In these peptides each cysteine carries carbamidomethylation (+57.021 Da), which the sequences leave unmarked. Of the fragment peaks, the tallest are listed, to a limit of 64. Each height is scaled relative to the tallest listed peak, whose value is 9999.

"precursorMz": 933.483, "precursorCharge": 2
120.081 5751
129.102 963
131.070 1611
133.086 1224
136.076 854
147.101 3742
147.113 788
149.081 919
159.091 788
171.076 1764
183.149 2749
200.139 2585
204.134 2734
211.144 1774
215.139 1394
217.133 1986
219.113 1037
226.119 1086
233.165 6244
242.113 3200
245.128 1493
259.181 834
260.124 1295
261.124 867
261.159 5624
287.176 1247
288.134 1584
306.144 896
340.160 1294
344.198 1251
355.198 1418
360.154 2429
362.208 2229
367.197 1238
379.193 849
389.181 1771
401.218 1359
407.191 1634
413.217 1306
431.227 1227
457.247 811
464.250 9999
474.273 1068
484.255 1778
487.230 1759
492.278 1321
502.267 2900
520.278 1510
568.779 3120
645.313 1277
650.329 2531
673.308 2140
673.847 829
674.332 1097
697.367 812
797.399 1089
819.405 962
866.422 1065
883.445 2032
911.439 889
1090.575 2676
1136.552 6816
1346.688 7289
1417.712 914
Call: FLTSAPLPQNFWPYGK - confident
Chemical formula: C92H128N20O22 | Calculated monoisotopic mass: 1864.9512 Da | Matched intensity: 66% | Backbone bonds with an ion: 11 of 15 | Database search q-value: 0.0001 | Neutral mass: 1864.951 Da | Residues the ladder does not order: F1-L2, S4-A5, P6-L7, P8-Q9
Peaks accounted for: 147.113 = y1 +K | 204.134 = y2 +G | 367.197 = y3 +Y | 464.250 = y4 +P | 650.329 = y5 +W | 797.399 = y6 +F | 911.439 = y7 +N | 1136.552 = y9 +PQ | 568.779 = y9(2+) | 1346.688 = y11 +PL | 673.847 = y11(2+) | 261.159 = b2 +FL | 362.208 = b3 +T | 520.278 = b5 +SA | 129.102 = y1-18 | 344.198 = b3-18 | 431.227 = b4-18 | 502.267 = b5-18 | 233.165 = a2 | 492.278 = a5 | 183.149 = internal PL-28 | 211.144 = internal PL | 215.139 = internal LT | 226.119 = internal PQ | 242.113 = internal TSA-18 | 260.124 = internal TSA | 261.124 = internal PY | 340.160 = internal PQN | 487.230 = internal PQNF | 673.308 = internal PQNFW | 697.367 = internal PLPQNF | 120.081 = immonium F | 136.076 = immonium Y | 159.091 = immonium W

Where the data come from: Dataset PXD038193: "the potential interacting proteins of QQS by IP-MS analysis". Biological source: Arabidopsis thaliana. Sample details: material: anthers; time: flower stage 12-15; genotype: QQS overexpression (35S:QQS-GFP); extract: anti-GFP immunoprecipitation. enzyme=trypsin. The peptide ions were fragmented by HCD; the mass spectrometer was LTQ.